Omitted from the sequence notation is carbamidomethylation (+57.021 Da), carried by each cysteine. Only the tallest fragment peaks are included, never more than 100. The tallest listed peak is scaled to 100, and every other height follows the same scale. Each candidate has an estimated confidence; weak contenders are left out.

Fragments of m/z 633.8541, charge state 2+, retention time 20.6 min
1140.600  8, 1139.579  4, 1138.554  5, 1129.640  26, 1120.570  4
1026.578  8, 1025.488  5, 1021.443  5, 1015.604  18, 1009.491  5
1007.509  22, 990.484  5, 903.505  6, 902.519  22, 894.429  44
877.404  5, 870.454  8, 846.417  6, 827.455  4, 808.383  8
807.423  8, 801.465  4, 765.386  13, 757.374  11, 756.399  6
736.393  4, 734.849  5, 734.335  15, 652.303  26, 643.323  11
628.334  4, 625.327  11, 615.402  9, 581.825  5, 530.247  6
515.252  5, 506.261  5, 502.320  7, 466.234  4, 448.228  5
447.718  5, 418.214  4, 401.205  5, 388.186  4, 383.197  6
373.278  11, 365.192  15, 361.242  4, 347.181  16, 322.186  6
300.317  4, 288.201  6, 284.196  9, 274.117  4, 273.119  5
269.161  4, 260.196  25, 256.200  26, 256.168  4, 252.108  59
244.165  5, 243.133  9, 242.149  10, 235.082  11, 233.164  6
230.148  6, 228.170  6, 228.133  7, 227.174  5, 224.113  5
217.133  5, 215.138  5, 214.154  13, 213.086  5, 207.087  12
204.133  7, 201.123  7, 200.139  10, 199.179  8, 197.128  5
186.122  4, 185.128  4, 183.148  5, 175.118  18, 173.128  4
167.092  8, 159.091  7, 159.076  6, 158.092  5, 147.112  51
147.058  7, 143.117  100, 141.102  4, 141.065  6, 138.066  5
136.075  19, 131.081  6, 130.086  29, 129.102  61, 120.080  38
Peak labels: 129.10 (y1-H2O) | 130.09 (y1-NH3) | 147.11 (y1) | 224.11 (a2) | 235.08 (b2-NH3) | 252.11 (b2) | 260.20 (y2) | 347.18 (b3-H2O) | 365.19 (b3) | 373.28 (y3) | 383.20 (b7^2) | 401.21 (int(ITAD)) | 447.72 (b8^2) | 448.23 (b4-H2O) | 466.23 (b4) | 502.32 (y4) | 615.40 (y5) | 652.30 (b6) | 765.39 (b7) | 801.47 (y7) | 877.40 (b8-NH3) | 894.43 (b8) | 902.52 (y8) | 990.48 (b9-NH3) | 1007.51 (b9) | 1015.60 (y9) | 1129.64 (y10)
Peptide candidates:
  HNITADIELIK | 99%
Mods: none
Calculated mass: 1265.6980 Da
Error: -3.4 ppm
Intensity explained: 45%
Cleavages seen: 9 of 10
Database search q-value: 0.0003
Species: Arabidopsis thaliana
Precursor neutral mass: 1265.694 Da

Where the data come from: Organism of origin: Arabidopsis thaliana. Proteolysis: trypsin. The peptide ions were fragmented by HCD; the mass spectrometer was LTQ.